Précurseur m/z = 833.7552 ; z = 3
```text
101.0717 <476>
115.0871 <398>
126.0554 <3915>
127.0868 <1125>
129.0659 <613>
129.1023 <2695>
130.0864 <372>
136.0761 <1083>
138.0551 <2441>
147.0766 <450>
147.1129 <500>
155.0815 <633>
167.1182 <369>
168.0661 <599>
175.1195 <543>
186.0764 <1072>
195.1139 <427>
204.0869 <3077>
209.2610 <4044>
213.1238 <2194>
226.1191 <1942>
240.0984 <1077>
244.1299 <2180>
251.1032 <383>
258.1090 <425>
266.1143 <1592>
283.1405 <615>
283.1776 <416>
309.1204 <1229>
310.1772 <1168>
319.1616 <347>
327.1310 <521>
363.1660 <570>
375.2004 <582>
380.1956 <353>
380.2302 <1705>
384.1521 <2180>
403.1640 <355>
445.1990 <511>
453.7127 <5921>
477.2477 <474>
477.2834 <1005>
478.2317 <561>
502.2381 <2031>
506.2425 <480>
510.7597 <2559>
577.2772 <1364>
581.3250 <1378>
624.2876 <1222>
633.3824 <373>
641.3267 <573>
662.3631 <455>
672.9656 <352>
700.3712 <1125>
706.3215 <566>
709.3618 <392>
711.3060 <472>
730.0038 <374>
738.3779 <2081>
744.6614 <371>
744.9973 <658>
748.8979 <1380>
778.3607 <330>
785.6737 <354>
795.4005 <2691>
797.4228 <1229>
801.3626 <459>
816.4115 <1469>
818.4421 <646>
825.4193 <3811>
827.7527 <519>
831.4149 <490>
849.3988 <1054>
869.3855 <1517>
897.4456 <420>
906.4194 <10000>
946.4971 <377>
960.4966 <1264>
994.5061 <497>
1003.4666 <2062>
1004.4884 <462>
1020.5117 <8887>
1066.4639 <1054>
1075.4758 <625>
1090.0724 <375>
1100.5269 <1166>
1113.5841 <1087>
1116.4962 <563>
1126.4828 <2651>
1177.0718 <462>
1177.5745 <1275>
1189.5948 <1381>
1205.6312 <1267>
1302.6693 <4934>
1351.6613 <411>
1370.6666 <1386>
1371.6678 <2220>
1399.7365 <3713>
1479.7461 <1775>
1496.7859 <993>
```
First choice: (+42.01)-PQGGNKPQGPPPPGKPQGPPPQGDK
Chance of being right: 0.90
Elemental formula: C110H171N33O34
Cleavages seen: 11 of 24
Measured neutral mass: 2498.244 Da
Stretches of unproven order: P1-G9, G14-K15, P16-Q17, P20-Q22, G23-D24
Matched peaks: 1020.5117: y(10) | 1302.6693: y(13) | 1399.7365: y(14) | 129.1023: y(1)-H2O | 795.4005: y(8) | 510.7597: y(10)++ | 244.1299: y(2)-H2O | 738.3779: y(7) | 226.1191: int PQ | 380.2302: int PPGK | 748.8979: y(15)++ | 1205.6312: y(12) | 797.4228: y(16)++ | 127.0868: int GP-CO | 700.3712: y(14)++ | 477.2834: int PPPGK | 1496.7859: y(15) | 155.0815: int GP | 283.1405: int PQG | 641.3267: y(6) | 827.7527: parent-H2O+++ | 147.1129: y(1) | 831.4149: b(8)-H2O | 101.0717: imm. Q | 477.2477: int PQGPP | 195.1139: int PP | 283.1776: int PGK | 251.1032: b(2)-NH3 | 130.0864: y(1)-NH3 | 167.1182: int PP-CO | 380.1956: int PQGP | 319.1616: y(3)

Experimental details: The material is from Homo sapiens. Sample details: material: stimulated saliva; extract: LysC and trypsin digest; method: nano-LC C18 reversed phase, Q Exactive HF, top12 DDA HCD. Method used for fragmentation: HCD.